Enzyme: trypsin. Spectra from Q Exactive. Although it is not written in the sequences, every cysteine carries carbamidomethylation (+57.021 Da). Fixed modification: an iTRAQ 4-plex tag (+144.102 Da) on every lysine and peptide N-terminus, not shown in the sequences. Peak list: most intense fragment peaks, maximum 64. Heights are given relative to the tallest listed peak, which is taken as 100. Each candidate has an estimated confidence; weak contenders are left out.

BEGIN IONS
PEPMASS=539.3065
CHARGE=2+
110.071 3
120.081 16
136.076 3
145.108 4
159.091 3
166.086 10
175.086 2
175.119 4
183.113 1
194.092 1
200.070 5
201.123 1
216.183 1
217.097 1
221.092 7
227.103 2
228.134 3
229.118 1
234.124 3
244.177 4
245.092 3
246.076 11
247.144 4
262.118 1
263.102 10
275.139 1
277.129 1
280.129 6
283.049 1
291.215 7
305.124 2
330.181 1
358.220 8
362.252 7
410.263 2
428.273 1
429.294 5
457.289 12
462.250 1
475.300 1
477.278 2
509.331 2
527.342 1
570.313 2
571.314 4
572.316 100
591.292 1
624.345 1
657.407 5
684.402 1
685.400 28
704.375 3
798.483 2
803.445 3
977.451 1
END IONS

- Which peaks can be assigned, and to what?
  imm F 120.081, tag ion 145.108, y1 166.086, DI-CO internal 201.123, a1 216.183, IN internal 228.134, DI internal 229.118, b1 244.177, y2-H2O 262.118, y2-NH3 263.102, y2 280.129, b2 358.220, a3 429.294, b3 457.289, b4 572.316, a5 657.407, b5 685.400, b6 798.483

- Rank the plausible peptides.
  VNVDIINF 99%

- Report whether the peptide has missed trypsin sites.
  The peptide contains none.